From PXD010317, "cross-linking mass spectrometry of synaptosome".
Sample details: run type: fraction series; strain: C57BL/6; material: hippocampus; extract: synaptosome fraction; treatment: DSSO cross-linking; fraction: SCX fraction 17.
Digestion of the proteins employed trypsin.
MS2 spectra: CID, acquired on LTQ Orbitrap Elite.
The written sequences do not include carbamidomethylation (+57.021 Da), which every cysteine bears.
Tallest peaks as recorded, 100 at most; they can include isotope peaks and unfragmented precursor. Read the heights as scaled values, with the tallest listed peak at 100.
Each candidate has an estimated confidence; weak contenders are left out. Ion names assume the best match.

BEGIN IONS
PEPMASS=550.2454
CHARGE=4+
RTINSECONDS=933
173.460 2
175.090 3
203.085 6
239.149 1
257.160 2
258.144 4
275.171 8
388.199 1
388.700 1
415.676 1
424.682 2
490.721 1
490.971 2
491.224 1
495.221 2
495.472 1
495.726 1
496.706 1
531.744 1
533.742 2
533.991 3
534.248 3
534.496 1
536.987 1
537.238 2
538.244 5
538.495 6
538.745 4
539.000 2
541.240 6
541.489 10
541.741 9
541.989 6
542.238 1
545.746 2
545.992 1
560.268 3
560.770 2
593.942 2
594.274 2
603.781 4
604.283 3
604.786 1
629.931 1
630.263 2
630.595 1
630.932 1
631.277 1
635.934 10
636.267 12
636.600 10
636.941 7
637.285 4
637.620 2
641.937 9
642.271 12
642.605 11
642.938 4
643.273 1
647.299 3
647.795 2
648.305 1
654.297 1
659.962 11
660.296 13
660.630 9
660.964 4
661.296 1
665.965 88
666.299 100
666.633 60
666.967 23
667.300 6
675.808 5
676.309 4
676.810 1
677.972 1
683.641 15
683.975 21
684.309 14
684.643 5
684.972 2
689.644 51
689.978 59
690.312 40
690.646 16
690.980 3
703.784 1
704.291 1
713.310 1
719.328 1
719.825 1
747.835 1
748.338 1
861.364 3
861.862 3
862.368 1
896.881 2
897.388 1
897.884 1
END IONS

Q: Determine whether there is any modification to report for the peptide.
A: None to report.

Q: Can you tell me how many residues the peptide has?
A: A total of 21 residues.

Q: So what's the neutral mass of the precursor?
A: 2196.952 Da. Working: subtract the proton mass 1.00728 from the m/z, then multiply by 4.

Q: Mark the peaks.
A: 275.171: y2; 388.199: y6^2+; 560.268: y10^2+; 603.781: y11^2+; 647.299: y12^2+; 675.808: y13^2+; 719.328: y14^2+; 747.835: y15^2+; 593.942: y17^3+; 665.965: y19^3+; 689.644: y20^3+; 203.085: b2; 424.682: b8^2+; 496.706: b10^2+; 641.937: b19^3+; 257.160: y2-H2O; 258.144: y2-NH3; 415.676: b8-H2O^2+; 703.784: b15-NH3^2+; 175.090: a2; 545.746: precursor-H2O^4+; 545.992: precursor-NH3^4+; 388.700: y6^2+ 13C; 560.770: y10^2+ 13C; 594.274: y17^3+ 13C; 604.283: y11^2+ 13C; 604.786: y11^2+ 13C2; 642.271: b19^3+ 13C; 642.605: b19^3+ 13C2; 642.938: b19^3+ 13C3; 647.795: y12^2+ 13C; 666.299: y19^3+ 13C; 666.633: y19^3+ 13C2; 666.967: y19^3+ 13C3; 676.309: y13^2+ 13C; 676.810: y13^2+ 13C2; 689.978: y20^3+ 13C; 690.312: y20^3+ 13C2; 690.646: y20^3+ 13C3; 704.291: b15-NH3^2+ 13C; 719.825: y14^2+ 13C; 748.338: y15^2+ 13C

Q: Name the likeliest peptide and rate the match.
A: MASEREGSGSSGTGEQKEDQK
Chance of being right: 0.99

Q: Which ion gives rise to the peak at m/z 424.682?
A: The peak at m/z 424.682 is b8^2+: the first 8 residues (MASEREGS), charge 2+.

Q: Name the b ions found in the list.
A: b2, b8, b10 and b19.